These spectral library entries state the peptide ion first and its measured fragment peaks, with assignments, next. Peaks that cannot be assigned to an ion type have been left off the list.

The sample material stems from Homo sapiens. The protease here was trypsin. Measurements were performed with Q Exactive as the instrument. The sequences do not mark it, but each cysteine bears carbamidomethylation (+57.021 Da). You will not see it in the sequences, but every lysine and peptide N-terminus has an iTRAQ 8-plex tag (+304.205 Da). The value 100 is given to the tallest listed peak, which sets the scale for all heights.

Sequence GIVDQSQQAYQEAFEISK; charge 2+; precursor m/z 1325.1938
136.0755	15 "immonium Y"
244.0935	4 "int(DQ)"
292.1287	4 "int(YQ)"
305.2095	16 "tag ion"
329.1458	6 "int(QEA)"
344.1563	4 "int(QSQ)"
348.1563	5 "int(EAF)"
362.2313	100 "b1"
447.3216	48 "a2"
451.3162	44 "y1"
475.3156	70 "b2"
538.3469	65 "y2"
574.3864	36 "b3"
651.4231	26 "y3"
689.4099	68 "b4"
780.4739	15 "y4"
817.4701	26 "b5"
927.5428	5 "y5"
998.5707	15 "y6"
1032.5522	6 "b7"
1160.6168	20 "b8"
1231.6460	16 "b9"
1394.7021	8 "b10"
1522.7701	6 "b11"
P(correct): 0.99

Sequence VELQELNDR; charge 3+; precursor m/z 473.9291
101.0713	23 "immonium Q"
102.0553	24 "immonium E"
112.0872	7 "immonium R-NH3"
157.1079	2 "y1-H2O"
158.0926	9 "y1-NH3"
175.1189	63 "y1"
228.1342	3 "int(LN)"
230.0772	4 "int(ND)"
230.1134	2 "int(QE-CO)"
240.0975	6 "int(QE-H2O)"
242.1498	6 "int(LQ)"
258.1087	5 "int(QE)"
272.1371	3 "y2-H2O"
273.1188	7 "y2-NH3"
290.1462	9 "y2"
353.1818	4 "int(ELQ-H2O)"
371.1930	2 "int(ELQ)"
376.2832	12 "a1"
378.6850	8 "y6-H2O^2"
387.1617	13 "y3-NH3"
404.1934	22 "y3"
404.2775	99 "b1"
500.2468	4 "y4-NH3"
505.3264	14 "a2"
517.2734	40 "y4"
533.3204	100 "b2"
618.4113	3 "a3"
628.3043	9 "y5-H2O"
646.3139	38 "y5"
646.4083	10 "b3"
756.3590	5 "y6-H2O"
757.3480	23 "y6-NH3"
774.3647	15 "y6"
887.4573	4 "y7"
P(correct): 0.99